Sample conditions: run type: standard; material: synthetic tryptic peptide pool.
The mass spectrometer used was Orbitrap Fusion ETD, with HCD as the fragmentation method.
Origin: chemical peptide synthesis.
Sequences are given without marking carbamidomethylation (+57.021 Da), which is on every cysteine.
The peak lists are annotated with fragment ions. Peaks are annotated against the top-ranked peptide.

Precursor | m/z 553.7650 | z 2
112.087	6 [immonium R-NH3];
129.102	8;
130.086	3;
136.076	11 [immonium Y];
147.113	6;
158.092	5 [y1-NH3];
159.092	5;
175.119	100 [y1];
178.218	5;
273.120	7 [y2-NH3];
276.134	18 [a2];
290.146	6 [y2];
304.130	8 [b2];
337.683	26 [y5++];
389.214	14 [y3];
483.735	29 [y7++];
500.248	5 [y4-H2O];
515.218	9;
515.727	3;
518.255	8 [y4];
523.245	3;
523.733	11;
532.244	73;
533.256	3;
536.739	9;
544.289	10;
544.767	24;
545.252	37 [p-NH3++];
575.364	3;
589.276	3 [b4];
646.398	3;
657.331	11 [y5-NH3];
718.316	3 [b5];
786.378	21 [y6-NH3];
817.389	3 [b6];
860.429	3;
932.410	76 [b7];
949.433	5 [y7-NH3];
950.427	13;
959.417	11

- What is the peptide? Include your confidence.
  [Delta:H(2)C(2)]-NYEREVDR
Posterior probability: 0.90